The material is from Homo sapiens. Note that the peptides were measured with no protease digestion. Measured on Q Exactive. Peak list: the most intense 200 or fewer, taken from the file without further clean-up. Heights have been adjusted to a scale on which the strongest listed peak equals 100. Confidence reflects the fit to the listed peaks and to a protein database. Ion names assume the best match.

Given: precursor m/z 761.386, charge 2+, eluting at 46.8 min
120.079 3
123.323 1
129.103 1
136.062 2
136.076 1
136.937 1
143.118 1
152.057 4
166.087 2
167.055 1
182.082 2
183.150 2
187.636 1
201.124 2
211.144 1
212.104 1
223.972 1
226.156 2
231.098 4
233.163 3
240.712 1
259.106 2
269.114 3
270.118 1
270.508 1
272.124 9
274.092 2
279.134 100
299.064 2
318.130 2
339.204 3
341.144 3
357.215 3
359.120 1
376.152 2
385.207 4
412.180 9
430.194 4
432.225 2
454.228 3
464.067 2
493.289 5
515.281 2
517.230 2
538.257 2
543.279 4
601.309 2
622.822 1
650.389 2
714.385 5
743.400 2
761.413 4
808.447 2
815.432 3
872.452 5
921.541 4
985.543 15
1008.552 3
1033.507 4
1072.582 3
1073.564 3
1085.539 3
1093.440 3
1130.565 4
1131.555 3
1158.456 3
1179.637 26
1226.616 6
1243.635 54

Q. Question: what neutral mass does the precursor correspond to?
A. 1520.757 Da, found by subtracting 1.00728 from the m/z and multiplying the difference by 2.

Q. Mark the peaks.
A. Y immonium (136.08) | y1 (182.08) | a2 (183.15) | internal-LS (201.12) | b2 (211.14) | internal-NP (212.10) | internal-PK (226.16) | internal-SGN (259.11) | y2 (279.13) | y3-NH3 (376.15) | b5 (601.31) | b6-CH4SO (650.39) | b6 (714.39) | b7 (815.43) | b8 (872.45) | b9-CH4SO (921.54) | b9 (985.54) | b10 (1072.58) | b12-CH4SO (1179.64) | b12-NH3 (1226.62) | b12 (1243.64)

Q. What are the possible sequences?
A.
* LPKM(+15.99)DITGLSGNPY - 0.99

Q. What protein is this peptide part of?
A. Synaptotagmin-11 (SYT11, Q9BT88), residues 318 to 331.

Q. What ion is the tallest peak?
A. m/z 279.134 is identified as y2, representing the last 2 residues (PY), charge 1+.

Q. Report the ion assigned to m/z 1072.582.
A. m/z 1072.582 is b10: the first 10 residues (LPKMDITGLS), charge 1+.